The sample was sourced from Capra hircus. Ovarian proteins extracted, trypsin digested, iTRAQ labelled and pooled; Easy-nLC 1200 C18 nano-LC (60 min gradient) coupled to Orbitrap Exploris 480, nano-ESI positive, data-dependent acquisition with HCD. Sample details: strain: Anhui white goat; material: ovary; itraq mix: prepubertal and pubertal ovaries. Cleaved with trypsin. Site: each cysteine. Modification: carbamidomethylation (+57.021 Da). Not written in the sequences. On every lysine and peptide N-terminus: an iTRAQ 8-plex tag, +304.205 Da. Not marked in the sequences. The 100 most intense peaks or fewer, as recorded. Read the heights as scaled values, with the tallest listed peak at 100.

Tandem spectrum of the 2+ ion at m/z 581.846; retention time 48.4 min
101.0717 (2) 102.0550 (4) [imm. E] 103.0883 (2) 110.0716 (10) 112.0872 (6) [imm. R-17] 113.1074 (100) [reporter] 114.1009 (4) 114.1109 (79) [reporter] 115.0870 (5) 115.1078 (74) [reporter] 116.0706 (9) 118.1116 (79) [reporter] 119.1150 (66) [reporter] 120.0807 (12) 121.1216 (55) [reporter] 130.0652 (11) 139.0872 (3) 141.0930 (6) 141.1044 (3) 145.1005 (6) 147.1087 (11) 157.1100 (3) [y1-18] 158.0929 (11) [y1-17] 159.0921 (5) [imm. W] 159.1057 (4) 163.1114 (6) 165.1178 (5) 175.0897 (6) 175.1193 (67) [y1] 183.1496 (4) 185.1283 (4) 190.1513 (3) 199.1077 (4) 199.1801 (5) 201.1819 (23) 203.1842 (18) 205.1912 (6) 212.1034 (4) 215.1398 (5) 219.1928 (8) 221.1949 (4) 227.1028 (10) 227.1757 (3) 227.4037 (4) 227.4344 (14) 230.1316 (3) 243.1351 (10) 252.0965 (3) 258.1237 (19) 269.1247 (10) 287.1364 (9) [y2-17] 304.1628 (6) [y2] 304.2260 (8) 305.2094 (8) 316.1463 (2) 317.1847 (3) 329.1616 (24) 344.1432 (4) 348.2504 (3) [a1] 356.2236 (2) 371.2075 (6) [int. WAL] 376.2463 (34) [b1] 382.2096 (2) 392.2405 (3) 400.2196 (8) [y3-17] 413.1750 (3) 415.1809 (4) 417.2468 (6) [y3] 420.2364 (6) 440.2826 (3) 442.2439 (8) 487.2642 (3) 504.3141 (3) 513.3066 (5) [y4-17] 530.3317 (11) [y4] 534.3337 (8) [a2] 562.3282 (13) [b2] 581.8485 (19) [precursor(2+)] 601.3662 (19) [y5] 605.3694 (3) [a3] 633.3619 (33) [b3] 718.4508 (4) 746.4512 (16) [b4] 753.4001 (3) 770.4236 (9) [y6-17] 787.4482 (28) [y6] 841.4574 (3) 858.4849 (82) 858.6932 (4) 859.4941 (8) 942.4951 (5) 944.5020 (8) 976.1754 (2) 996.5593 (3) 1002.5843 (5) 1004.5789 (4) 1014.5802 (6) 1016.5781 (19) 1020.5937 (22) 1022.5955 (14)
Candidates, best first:
1) AWALLER - 0.99
Chemical formula: C47[13C]7H87N14[15N]O13
Monoisotopic mass: 1161.6813 Da
Explained intensity: 59%
Cleavages seen: 6 of 6
Neutral mass: 1161.677 Da
Order not fixed by the main ion series: none